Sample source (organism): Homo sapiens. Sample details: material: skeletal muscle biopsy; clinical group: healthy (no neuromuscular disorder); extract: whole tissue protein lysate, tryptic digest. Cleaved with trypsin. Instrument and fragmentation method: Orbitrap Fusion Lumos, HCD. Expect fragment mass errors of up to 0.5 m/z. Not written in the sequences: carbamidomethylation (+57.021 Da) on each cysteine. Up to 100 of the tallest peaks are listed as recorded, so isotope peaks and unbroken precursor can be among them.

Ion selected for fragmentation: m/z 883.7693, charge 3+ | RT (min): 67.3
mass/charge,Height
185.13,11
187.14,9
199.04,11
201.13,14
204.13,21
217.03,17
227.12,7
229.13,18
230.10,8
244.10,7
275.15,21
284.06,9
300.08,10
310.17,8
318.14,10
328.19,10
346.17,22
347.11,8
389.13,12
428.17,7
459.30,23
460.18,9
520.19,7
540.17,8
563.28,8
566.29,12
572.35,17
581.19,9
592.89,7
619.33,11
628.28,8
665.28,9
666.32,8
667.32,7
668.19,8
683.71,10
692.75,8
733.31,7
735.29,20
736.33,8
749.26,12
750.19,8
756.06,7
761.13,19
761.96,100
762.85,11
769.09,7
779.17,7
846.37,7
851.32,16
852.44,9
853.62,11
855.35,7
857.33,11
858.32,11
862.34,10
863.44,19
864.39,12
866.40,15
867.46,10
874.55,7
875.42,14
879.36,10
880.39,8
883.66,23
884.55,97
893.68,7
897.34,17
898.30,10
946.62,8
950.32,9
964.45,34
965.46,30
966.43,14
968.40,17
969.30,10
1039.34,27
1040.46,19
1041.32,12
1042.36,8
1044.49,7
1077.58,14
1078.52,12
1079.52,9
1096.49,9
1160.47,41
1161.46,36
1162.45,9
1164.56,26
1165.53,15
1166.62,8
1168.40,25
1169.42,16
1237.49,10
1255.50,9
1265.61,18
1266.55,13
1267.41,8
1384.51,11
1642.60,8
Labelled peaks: 204.13 y2 +GK, 275.15 y3 +A, 346.17 y4 +A, 459.30 y5 +L, 572.35 y6 +L, 735.29 y7 +Y, 863.44 y8 +Q, 964.45 y9 +T, 1077.58 y10 +L, 1164.56 y11 +S, 1265.61 y12 +T, 229.13 b2 +LD, 566.29 b5 +EAH, 897.34 b8 +TTE, 968.40 b9 +A, 520.19 b10²⁺ +A, 1168.40 b11 +E, 1255.50 b12 +S, 628.28 b12²⁺, 1384.51 b13 +E, 692.75 b13²⁺, 1096.49 b20²⁺, 328.19 y4-H2O, 946.62 y9-H2O, 879.36 b8-H2O, 950.32 b9-H2O, 1237.49 b12-H2O, 619.33 b12-H2O²⁺, 683.71 b13-H2O²⁺, 201.13 a2, 1039.34 b10 or b19²⁺, 460.18 y5 iso1, 736.33 y7 iso1, 864.39 y8 iso1, 898.30 b8 iso1, 969.30 b9 iso1, 1078.52 y10 iso1, 1165.53 y11 iso1, 1169.42 b11 iso1, 1266.55 y12 iso1
ID: LDEAHTTEAAESETSLTQYLLAAGK [99%]
PTMs: none
Formula: C113H181N29O44
Share of listed intensity explained: 41%
Cleavages seen: 18 of 24
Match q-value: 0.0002
Protein match: Isoform 6 of Titin (TTN, Q8WZ42-6)
Position in protein: 4890-4914
Measured neutral mass: 2648.286 Da